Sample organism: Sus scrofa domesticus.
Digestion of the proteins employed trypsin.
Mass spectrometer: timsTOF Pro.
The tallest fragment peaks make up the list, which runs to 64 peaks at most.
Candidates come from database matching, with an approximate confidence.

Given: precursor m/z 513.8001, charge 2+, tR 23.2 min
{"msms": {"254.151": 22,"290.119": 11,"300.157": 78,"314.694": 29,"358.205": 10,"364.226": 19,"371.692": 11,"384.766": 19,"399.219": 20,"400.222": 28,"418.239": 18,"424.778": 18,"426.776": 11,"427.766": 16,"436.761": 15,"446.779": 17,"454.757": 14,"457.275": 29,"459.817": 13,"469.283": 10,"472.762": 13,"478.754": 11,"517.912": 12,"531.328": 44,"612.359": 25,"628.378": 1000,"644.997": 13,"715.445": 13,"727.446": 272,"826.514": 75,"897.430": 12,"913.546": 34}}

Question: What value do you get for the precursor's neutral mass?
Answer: In daltons, 1025.586, from (m/z − 1.00728) × 2.

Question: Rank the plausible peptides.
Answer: [+42.0106]-ASVVPLKDR, 99%

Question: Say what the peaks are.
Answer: 628.378 -> y5, 727.446 -> y6, 300.157 -> b3, 826.514 -> y7, 531.328 -> y4, 913.546 -> y8, 457.275 -> y8²⁺, 314.694 -> y5²⁺, 399.219 -> b4, 364.226 -> y6²⁺, 418.239 -> y3

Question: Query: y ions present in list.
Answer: y3, y4, y5, y6, y7 and y8.

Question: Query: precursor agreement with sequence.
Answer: Since the calculated m/z is 513.8007, the error works out to -1.3 ppm.